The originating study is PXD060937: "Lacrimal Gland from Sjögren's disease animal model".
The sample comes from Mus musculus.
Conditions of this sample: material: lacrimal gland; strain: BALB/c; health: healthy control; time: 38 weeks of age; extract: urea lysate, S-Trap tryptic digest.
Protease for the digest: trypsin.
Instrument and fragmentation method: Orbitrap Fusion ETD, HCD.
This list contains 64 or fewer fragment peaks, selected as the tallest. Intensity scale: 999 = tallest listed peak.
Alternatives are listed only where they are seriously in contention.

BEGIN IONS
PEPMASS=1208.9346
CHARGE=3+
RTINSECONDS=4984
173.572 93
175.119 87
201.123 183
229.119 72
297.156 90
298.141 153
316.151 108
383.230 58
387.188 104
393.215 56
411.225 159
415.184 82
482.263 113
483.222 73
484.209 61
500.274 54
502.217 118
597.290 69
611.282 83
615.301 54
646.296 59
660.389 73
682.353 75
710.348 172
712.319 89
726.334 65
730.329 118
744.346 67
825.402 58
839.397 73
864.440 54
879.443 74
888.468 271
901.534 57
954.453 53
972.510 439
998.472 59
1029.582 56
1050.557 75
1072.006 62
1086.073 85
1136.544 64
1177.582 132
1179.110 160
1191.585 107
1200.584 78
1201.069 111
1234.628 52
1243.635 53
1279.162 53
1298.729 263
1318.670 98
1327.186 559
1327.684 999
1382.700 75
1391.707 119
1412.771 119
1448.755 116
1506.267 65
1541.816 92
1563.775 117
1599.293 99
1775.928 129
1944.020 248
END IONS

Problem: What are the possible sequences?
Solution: EVSLADDIEPAQGEAGVPAPHENPTAQQIMQLLR (99%)

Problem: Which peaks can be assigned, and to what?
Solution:
175.119,y1
201.123,a2
229.119,b2
297.156,int PAQ
298.141,b3-H2O
316.151,b3
387.188,int SLAD
411.225,b4-H2O
415.184,int LADD
482.263,b5-H2O
483.222,int PAQGE
500.274,b5
597.290,b6-H2O
615.301,b6
646.296,int PAPHEN
660.389,y5
712.319,b7-H2O
730.329,b7
825.402,b8-H2O
888.468,y15^2
901.534,y7
954.453,b9-H2O
972.510,y17^2
1029.582,y8
1050.557,y19^2
1086.073,y20^2
1179.110,y22^2
1234.628,y23-NH3^2
1298.729,y11
1318.670,y25-NH3^2
1327.186,y25^2
1327.684,y25^2 isotope
1382.700,y26-H2O^2
1391.707,y26^2
1412.771,y12
1541.816,y13
1775.928,y15
1944.020,y17

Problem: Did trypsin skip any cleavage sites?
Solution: No.

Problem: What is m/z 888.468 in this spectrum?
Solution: The peak at m/z 888.468 is the ion y15^2, which here means the last 15 residues (PHENPTAQQIMQLLR), charge 2+.